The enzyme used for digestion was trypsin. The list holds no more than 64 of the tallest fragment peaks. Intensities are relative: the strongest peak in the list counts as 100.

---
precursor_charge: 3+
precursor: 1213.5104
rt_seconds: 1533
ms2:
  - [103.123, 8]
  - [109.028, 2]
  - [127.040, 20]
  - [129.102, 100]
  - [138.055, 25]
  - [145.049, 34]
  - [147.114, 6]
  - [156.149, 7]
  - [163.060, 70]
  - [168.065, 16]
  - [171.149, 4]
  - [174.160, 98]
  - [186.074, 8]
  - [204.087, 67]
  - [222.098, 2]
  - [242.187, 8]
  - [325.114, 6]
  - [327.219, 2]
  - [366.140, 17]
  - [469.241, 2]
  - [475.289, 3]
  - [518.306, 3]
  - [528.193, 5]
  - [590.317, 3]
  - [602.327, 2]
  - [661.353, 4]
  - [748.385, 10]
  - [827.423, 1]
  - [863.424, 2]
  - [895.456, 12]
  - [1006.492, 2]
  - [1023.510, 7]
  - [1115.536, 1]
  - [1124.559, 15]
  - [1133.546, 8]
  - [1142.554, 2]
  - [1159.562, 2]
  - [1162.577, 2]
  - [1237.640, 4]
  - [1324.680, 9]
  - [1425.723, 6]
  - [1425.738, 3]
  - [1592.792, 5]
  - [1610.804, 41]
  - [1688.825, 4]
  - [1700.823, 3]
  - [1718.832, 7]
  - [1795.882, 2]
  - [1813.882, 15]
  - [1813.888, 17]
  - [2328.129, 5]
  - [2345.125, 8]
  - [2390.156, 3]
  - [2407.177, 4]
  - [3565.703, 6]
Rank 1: N[+2026.6870]ATSLTQFSADSLQK picked at isotope +1, probability 90%
Modified residues: an N-glycan of composition HexNAc2Hex10 on N1
Chemical formula: C144H237N21O86
Calculated mass: 3636.4818 Da
Bonds covered: 11 of 14
Neutral mass: 3637.509 Da (M+1 peak)
Residues whose order the peaks leave open: N1-A2, S12-Q14
Fragment ions:
129.102,y1-18
138.055,ox HexNAc fragment
147.114,y1
168.065,ox HexNAc-2H2O
186.074,ox HexNAc-H2O
204.087,ox HexNAc
366.140,ox HexHexNAc
469.241,b5-18
475.289,y4
528.193,ox Hex2HexNAc
590.317,y5
661.353,y6
748.385,y7
863.424,b8
895.456,y8
1006.492,y9-17
1023.510,y9
1124.559,y10
1237.640,y11
1324.680,y12
1425.723,y13
1610.804,Y0
1813.882,Y1